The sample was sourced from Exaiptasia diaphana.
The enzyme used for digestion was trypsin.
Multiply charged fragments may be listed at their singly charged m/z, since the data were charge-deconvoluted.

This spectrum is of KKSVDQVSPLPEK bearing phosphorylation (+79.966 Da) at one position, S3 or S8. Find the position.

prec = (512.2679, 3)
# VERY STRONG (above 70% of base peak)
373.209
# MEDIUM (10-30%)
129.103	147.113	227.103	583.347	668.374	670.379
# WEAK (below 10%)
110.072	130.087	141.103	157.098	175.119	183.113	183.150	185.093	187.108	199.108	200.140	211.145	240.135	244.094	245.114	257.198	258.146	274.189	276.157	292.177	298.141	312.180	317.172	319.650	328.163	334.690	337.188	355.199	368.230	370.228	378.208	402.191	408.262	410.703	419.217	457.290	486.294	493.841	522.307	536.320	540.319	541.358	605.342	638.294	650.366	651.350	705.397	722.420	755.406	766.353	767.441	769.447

The modification is assigned to S3: KKS[Phospho]VDQVSPLPEK. S3 fits b5²⁺ at 319.650, y6 at 670.379 and b6 at 766.353; the alternative, S8, fails to.

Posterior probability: 0.99
What each peak is:
- y1, 147.113
- y2, 276.157
- y3, 373.209
- y3²⁺, 187.108
- y4, 486.294
- y5, 583.347
- y5²⁺, 292.177
- y6, 670.379
- y7, 769.447
- b2, 257.198
- b2²⁺, 129.103
- b5, 638.294
- b5²⁺, 319.650
- b6, 766.353
- y1-NH3, 130.087
- y2-H2O, 258.146
- y3-H2O, 355.199
- b5-H3PO4, 540.319
- b6-H3PO4, 668.374
- b6-H3PO4²⁺, 334.690
- b7-H3PO4, 767.441
- internal SP-CO, 157.098
- internal PL-CO, 183.150
- internal SP, 185.093
- internal PE-CO, 199.108
- internal PL, 211.145
- internal PE, 227.103
- internal DQ, 244.094